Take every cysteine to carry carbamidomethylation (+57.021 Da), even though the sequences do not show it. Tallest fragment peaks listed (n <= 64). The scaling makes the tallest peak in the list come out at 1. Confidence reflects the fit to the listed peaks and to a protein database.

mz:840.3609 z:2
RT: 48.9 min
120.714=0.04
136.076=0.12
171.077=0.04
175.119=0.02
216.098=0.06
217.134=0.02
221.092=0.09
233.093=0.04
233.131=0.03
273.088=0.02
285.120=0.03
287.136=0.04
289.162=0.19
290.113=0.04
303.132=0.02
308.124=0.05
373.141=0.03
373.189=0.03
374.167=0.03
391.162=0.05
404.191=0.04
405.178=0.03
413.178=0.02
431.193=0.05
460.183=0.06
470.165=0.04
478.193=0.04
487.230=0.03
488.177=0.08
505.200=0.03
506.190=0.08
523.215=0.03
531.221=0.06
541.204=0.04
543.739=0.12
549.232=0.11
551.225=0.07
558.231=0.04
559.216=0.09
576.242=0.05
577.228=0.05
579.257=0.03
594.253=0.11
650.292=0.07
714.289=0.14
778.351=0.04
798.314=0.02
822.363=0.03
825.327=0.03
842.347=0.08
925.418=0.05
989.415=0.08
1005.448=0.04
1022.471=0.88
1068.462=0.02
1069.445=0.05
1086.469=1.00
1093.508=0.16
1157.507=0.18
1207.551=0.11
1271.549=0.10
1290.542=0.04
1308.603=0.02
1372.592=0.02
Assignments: 1086.469 (y8), 1022.471 (y8-CH4SO), 289.162 (y2), 1157.507 (y9), 1093.508 (y9-CH4SO), 714.289 (y5), 136.076 (Y immonium), 543.739 (y8^2), 594.253 (b6), 1207.551 (y10-CH4SO), 1271.549 (y10), 221.092 (b2), 842.347 (y6), 989.415 (y7), 506.190 (b5-NH3), 650.292 (y5-CH4SO), 551.225 (y4), 216.098 (internal TN), 1069.445 (y8-NH3), 925.418 (y7-CH4SO), 576.242 (b6-H2O), 391.162 (b4-H2O), 577.228 (b6-NH3), 308.124 (b3), 404.191 (y3), 778.351 (y6-CH4SO), 287.136 (internal TNA), 290.113 (b3-H2O), 487.230 (y4-CH4SO), 579.257 (y9^2), 374.167 (internal STNA), 505.200 (b5-H2O), 523.215 (b5), 373.189 (internal PFQ), 285.120 (internal STN-H2O), 825.327 (y6-NH3), 303.132 (internal STN), 1308.603 (y11-CH4SO), 1372.592 (y11), 175.119 (y1), 1068.462 (y8-H2O), 798.314 (internal PFQYM[Oxidation]D)
Interpretation: YGSTNAPFQYM[Oxidation]DNR
How sure: very strong
PTMs: oxidation on M11
Share of listed intensity explained: 82%
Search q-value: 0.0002
Measured neutral mass: 1678.707 Da
Order not fixed by the main ion series: Y1-G2

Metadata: Source organism: Segatella baroniae B14. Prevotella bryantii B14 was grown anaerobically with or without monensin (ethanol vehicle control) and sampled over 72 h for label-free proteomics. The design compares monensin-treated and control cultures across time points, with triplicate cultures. Sample conditions: strain: B14; material: cells; medium: M2-B. Digestion protease: trypsin. Instrument = Q Exactive HF; fragmentation = HCD.